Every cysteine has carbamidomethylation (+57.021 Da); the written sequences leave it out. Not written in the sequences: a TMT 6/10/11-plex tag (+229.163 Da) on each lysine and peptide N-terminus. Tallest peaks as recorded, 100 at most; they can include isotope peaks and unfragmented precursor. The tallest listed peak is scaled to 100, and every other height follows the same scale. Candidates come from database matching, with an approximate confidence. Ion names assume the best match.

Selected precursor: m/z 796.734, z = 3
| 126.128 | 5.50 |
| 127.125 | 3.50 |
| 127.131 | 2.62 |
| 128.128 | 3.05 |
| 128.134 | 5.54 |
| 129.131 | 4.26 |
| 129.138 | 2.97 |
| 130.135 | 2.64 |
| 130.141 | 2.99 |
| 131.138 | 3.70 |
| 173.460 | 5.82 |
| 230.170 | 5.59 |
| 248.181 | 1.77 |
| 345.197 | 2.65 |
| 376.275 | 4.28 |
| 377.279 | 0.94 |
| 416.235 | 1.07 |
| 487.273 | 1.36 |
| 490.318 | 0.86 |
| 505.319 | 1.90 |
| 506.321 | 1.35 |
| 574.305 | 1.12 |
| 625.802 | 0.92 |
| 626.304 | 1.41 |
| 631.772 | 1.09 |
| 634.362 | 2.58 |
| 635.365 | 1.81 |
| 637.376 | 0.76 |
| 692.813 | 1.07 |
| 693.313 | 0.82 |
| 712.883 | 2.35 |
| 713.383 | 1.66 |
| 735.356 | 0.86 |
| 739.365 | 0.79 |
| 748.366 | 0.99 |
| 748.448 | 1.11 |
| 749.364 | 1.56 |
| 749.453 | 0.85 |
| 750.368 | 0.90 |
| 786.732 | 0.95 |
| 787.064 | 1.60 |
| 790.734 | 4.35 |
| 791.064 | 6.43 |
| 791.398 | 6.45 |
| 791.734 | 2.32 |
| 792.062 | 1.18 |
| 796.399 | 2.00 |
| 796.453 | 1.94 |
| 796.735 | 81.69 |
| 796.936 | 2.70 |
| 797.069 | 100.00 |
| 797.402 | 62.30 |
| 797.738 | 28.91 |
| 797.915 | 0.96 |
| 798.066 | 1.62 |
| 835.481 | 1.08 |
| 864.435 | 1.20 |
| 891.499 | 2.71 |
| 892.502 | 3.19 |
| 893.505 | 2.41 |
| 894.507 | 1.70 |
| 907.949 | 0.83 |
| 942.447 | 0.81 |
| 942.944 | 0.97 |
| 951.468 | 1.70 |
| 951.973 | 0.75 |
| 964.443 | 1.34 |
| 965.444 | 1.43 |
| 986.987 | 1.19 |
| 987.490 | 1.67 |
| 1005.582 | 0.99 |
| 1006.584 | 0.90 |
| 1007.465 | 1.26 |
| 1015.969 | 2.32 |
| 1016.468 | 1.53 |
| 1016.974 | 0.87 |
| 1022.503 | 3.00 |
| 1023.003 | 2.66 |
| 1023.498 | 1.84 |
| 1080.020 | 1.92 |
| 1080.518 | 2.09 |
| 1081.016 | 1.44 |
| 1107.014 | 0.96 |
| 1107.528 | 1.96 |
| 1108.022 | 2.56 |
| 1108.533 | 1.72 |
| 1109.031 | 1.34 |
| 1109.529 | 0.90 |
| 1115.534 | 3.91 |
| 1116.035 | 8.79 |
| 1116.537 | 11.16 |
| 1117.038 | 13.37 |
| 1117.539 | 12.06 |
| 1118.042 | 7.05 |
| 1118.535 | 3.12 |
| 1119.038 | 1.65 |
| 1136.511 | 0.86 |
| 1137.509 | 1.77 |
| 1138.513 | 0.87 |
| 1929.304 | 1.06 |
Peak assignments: no ion series assigned
Top hit: no reliable match
Neutral mass: 2387.180 Da

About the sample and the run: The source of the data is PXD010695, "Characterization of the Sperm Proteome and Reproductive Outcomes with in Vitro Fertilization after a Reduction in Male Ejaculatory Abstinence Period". Sample origin: Homo sapiens. The sample: material: sperm from semen; clinical group: normal. The protease used was trypsin. These are HCD spectra acquired on Orbitrap Fusion.